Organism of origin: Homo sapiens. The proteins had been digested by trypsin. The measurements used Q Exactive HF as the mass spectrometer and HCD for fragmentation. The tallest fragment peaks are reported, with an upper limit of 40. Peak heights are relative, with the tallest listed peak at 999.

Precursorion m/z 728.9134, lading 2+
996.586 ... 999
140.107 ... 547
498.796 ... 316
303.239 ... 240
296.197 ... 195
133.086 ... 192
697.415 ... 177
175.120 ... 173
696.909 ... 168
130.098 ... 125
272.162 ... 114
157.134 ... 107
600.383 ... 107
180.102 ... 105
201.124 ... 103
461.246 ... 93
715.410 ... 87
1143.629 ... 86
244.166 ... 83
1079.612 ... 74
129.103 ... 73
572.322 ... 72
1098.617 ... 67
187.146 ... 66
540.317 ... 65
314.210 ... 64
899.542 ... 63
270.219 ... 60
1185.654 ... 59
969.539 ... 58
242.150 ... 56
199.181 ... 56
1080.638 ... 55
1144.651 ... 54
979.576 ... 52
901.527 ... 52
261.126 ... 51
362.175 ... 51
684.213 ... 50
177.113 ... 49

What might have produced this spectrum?
VTIM(ox)PK(prop)DIQLAR
Estimated probability: 90%

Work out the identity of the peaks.
175.120 -> y(1) +R; 600.383 -> y(5); 715.410 -> y(6) +D; 899.542 -> y(7) +K(prop); 996.586 -> y(8) +P; 498.796 -> y(8)(2+); 1143.629 -> y(9) +M(ox); 572.322 -> y(9)(2+); 201.124 -> b(2) +VT; 314.210 -> b(3) +I; 461.246 -> b(4) +M(ox); 979.576 -> y(8)-NH3; 540.317 -> y(9)-CH4SO(2+); 296.197 -> b(3)-H2O; 242.150 -> int(IQ); 261.126 -> int(IM(ox)); 362.175 -> int(TIM(ox))

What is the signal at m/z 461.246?
That's b(4) at m/z 461.246, in other words the first 4 residues (VTIM), charge 1+.